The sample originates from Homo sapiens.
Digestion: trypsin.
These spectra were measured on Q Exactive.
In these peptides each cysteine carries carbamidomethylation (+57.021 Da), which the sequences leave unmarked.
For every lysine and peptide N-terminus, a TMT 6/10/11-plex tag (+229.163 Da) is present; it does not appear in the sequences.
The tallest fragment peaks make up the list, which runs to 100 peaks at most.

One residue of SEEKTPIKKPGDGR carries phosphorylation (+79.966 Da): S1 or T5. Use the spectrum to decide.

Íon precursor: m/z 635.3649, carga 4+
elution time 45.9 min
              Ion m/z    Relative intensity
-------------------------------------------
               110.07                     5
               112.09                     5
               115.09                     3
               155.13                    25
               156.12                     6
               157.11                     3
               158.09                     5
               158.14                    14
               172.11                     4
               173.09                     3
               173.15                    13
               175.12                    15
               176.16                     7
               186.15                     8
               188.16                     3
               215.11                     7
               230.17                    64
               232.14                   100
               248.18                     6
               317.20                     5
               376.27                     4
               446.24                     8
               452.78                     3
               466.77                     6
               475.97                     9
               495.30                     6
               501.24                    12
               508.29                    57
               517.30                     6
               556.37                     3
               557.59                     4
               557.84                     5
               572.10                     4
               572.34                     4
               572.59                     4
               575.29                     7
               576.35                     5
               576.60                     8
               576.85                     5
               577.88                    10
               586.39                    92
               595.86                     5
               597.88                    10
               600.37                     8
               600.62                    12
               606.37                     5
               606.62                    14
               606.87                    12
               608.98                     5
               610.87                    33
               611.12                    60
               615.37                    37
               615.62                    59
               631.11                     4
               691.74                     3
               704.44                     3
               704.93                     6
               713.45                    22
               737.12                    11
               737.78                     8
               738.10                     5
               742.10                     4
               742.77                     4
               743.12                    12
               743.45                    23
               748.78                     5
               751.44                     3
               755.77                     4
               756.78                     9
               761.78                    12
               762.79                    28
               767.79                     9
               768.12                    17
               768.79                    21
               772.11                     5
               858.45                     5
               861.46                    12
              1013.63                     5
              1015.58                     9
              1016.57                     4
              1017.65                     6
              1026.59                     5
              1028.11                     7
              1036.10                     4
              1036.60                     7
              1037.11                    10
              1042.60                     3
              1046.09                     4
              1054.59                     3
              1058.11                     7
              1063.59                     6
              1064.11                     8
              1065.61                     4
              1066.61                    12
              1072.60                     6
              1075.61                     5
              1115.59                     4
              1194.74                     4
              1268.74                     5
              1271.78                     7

The assignment to T5 agrees with b2 at 446.24, b4++ at 466.77 and b3 at 575.29, while the assignment to S1 does not. The modification is assigned to T5: SEEKT(ph)PIKKPGDGR.

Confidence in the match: 99%
Fragment ions: y1 = 175.12, y2 = 232.14, y5 = 501.24, y9++ = 713.45, y9+++ = 475.97, b1 = 317.20, b2 = 446.24, b3 = 575.29, b4++ = 466.77, y1-H2O = 157.11, y1-NH3 = 158.09, y2-NH3 = 215.11, y9-H2O++ = 704.44, y9-NH3++ = 704.93, b5-H3PO4 = 1015.58, b5-H3PO4++ = 508.29, p-H3PO4++++ = 610.87, p-NH3++++ = 631.11, immonium R-NH3 = 112.09, intact tag = 230.17, p-H3PO4++++ isotope = 611.12